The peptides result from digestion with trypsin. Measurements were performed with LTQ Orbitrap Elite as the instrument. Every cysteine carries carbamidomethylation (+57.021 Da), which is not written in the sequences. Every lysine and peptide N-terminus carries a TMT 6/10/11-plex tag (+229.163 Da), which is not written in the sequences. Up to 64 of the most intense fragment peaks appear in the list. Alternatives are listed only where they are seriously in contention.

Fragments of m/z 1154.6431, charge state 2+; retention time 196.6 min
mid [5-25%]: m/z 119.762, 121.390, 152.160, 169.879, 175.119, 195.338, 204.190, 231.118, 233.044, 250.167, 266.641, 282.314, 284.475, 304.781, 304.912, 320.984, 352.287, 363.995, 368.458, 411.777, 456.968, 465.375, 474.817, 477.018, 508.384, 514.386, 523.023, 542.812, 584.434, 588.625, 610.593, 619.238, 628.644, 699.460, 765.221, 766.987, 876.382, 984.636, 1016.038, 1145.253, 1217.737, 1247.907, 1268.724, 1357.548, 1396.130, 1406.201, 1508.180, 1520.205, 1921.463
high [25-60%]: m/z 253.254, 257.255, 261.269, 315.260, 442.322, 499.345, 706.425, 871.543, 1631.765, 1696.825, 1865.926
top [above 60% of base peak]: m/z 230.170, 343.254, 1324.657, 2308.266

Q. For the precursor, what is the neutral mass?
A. It comes to 2307.272 Da, via (m/z − 1.00728) × 2.

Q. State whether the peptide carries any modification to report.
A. None to report.

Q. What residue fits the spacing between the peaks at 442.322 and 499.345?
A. The interval measures 57.023 and matches glycine (G), residue mass 57.021.

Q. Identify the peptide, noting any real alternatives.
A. {"LVGLSATLPNYEDVATFLR": 0.99}

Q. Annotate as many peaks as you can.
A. 175.119 = y1, 230.170 = cleaved tag, 315.260 = a1, 343.254 = b1, 442.322 = b2, 499.345 = b3, 619.238 = internal PNYED, 699.460 = b5, 706.425 = y6, 871.543 = b7, 984.636 = b8, 1324.657 = y11, 2308.266 = precursor

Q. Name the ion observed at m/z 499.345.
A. The peak at m/z 499.345 is assigned to b3, which represents the first 3 residues (LVG), charge 1+.

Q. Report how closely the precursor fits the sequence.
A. Compared with the calculated m/z (1154.6411), the error amounts to +1.7 ppm.

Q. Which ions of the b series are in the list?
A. b1, b2, b3, b5, b7 and b8.